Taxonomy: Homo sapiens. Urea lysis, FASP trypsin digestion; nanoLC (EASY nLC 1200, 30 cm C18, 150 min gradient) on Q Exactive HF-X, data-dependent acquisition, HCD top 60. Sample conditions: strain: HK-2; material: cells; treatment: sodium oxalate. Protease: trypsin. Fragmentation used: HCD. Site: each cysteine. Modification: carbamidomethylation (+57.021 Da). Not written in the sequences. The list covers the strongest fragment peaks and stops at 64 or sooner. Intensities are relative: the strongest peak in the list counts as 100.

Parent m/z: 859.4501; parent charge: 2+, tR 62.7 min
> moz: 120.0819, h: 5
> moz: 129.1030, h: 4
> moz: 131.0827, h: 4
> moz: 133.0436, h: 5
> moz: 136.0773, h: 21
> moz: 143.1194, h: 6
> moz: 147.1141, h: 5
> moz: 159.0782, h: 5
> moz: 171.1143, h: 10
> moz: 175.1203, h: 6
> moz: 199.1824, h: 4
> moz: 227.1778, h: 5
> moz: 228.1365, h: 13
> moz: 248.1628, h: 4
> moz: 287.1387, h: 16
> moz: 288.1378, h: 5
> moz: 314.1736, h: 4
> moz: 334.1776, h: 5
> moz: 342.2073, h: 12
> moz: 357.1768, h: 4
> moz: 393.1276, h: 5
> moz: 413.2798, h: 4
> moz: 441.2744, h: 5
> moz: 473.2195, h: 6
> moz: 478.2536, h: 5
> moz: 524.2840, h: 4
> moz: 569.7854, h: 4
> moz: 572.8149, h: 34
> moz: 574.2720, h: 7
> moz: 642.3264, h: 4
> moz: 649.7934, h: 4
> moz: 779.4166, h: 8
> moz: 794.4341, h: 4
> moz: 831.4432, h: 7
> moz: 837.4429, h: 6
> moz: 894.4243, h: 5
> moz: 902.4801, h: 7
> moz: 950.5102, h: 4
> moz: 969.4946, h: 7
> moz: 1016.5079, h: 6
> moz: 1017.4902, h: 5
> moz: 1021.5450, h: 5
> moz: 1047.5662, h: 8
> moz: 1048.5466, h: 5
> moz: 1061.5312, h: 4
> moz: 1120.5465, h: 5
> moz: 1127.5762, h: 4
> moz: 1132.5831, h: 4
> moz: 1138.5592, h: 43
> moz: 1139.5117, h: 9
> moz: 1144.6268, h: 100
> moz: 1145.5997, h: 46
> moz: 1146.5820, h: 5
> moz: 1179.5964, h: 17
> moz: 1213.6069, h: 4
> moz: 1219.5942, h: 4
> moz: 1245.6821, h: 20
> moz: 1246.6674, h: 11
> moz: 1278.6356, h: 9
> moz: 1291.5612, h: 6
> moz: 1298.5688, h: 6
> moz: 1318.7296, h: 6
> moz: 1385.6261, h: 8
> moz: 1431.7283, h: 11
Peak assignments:
- a2+, 131.0827
- immonium Y, 136.0773
- b2+, 159.0782
- y1+, 175.1203
- internal VQ, 228.1365
- b3+, 287.1387
- internal WT, 288.1378
- b4+, 473.2195
- y4-H2O+, 478.2536
- y9++, 524.2840
- y10++, 572.8149
- b5+, 574.2720
- y8+, 950.5102
- y9+, 1047.5662
- y10-NH3+, 1127.5762
- y10+, 1144.6268
- y11+, 1245.6821
- y12+, 1431.7283
Peptide candidates: {"SAQWTPPNVQLTGYR": "very strong, 99%"}
Modified residues: none
Elemental formula: C77H116N22O23
Error: +15.9 ppm
Bond coverage: 7 of 14
Taxon: Homo sapiens
Measured neutral mass: 1716.886 Da
Peptide ends: one end was not made by the enzyme
Order not fixed by the main ion series: S1-A2, N8-Y14